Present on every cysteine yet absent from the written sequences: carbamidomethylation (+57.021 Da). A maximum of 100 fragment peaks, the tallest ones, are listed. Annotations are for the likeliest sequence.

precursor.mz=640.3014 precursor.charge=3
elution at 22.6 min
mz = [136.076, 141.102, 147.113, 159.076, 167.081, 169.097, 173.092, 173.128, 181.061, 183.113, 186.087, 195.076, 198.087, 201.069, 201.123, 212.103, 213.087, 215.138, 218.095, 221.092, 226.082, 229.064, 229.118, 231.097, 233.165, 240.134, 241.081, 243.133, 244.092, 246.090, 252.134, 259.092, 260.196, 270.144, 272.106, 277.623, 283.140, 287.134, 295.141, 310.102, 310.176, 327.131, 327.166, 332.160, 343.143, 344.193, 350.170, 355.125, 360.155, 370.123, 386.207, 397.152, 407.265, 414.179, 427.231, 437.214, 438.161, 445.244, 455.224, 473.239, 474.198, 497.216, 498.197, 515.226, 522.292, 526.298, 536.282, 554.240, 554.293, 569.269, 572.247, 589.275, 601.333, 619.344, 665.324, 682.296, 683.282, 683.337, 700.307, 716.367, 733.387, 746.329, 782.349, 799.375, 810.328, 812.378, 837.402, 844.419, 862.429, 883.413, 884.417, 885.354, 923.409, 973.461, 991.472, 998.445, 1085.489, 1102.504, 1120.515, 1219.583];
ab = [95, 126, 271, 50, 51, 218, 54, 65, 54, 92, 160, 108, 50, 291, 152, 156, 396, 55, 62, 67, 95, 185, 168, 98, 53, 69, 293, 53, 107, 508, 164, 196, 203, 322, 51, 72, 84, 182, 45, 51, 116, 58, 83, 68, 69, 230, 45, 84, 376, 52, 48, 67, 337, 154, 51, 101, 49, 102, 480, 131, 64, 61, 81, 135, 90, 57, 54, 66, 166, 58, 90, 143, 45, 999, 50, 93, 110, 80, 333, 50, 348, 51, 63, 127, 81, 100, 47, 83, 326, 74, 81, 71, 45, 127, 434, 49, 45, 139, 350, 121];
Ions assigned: int. PA-CO (141.102), y1 (147.113), int. TG (159.076), int. PA (169.097), int. AT (173.092), int. GQ (186.087), int. VE-CO (201.123), int. NP (212.103), int. PD (213.087), a2 (218.095), int. EN-H2O (226.082), b2-NH3 (229.064), int. VE (229.118), int. EE-CO (231.097), int. EE-H2O (241.081), int. EN (244.092), b2 (246.090), int. PAT-H2O (252.134), int. EE (259.092), y2 (260.196), int. PAT (270.144), int. NPA (283.140), int. TGQ (287.134), y5^2 (310.176), int. NPD (327.131), int. PATG (327.166), b3 (343.143), int. PDF (360.155), b4-NH3 (397.152), y3 (407.265), b4 (414.179), int. PATGQ (455.224), int. PDFL (473.239), int. NPDF (474.198), b5-H2O (497.216), b5-NH3 (498.197), b5 (515.226), y4 (522.292), b6-H2O (554.240), int. PATGQV (554.293), b6 (572.247), y5-H2O (601.333), y5 (619.344), y11-H2O^2 (665.324), b7-H2O (682.296), b7-NH3 (683.282), b7 (700.307), y6-NH3 (716.367), y6 (733.387), b8-NH3 (782.349), b8 (799.375), y15^2 (837.402), y7-H2O (844.419), y7 (862.429), y8-H2O (973.461), y8 (991.472), y9-H2O (1102.504), y9 (1120.515), y10 (1219.583)
Suggested sequence: MNPATGQVEEENPDFLK
How sure: near certain
Modifications: none | Precursor error: +2.4 ppm | Intensity explained: 77% | Bonds covered: 15 of 16 | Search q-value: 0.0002 | Protein: Elongation factor 1-alpha (tuf, O27132) | Position in protein: 347-363 | Species: Methanothermobacter thermautotrophicus | Precursor neutral mass: 1917.882 Da

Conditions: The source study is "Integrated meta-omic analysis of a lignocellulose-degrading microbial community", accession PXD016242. Conditions of this sample: organism: SEM1b microbial consortium (Ruminiclostridium thermocellum, Coprothermobacter proteolyticus, Methanothermobacter thermautotrophicus and others); material: cells from culture; medium: spruce cellulose medium; time: 13 h. Proteins were digested with trypsin. Precursors were fragmented using HCD; instrument: Q Exactive.